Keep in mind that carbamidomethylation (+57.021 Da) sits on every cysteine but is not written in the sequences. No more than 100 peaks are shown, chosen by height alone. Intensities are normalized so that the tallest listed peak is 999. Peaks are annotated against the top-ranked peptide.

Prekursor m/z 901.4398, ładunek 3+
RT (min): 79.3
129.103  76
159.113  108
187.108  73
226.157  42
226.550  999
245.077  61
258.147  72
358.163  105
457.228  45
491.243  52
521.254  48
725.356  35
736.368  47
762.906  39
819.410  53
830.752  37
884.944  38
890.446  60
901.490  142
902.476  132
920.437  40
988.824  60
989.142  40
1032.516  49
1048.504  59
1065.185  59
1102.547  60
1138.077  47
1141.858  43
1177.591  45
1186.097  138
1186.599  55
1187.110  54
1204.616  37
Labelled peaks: 491.243 y4, 819.410 y7, 890.446 y8, 1048.504 y10, 245.077 b2, 358.163 b3, 457.228 b4
Sequence: DELVLEGNDIQNVSQSAASIQGVCR
P(correct): 0.90
Alternative assignments: nothing close
Chemical formula: C110H184N34O43S; Measured neutral mass: 2701.298 Da; Order taken from the database: D1-E2, L5-Q15, S16-A17, S19-Q21, G22-R25

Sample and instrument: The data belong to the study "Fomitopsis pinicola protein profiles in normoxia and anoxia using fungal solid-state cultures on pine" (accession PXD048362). organism=Fomitopsis pinicola. The proteins were cleaved with trypsin. Run on Orbitrap Exploris 480.